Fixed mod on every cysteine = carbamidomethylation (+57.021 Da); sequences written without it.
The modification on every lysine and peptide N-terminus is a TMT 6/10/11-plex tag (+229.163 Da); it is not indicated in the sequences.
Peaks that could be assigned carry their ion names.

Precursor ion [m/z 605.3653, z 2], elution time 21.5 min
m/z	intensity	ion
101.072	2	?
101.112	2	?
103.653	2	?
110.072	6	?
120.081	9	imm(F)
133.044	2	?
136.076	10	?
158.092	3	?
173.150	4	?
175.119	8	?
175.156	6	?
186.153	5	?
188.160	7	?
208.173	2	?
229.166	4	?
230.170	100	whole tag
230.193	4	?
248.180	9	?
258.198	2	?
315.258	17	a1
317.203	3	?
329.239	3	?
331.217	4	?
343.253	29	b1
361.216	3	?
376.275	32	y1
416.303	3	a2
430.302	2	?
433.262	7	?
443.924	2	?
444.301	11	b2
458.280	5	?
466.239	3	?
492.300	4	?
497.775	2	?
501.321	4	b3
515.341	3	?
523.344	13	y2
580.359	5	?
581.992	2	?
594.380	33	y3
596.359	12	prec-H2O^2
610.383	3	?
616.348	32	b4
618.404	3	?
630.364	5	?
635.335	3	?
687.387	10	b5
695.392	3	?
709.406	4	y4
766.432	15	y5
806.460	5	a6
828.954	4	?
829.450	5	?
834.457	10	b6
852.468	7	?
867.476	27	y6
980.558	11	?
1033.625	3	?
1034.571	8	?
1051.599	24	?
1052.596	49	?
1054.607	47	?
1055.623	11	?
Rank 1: ITGDAFK
Chance of being right: 0.50
Also possible: LTGDAFK (0.50)
Leucine and isoleucine cannot be told apart here.

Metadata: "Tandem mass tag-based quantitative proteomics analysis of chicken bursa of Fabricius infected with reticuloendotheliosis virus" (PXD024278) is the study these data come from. Species sampled: Gallus gallus. Conditions of this sample: strain: specific-pathogen-free chicken; material: bursa of Fabricius; fraction: 5. The sample was digested using trypsin. The fragmentation method was HCD, and the measurements were made on Q Exactive Plus.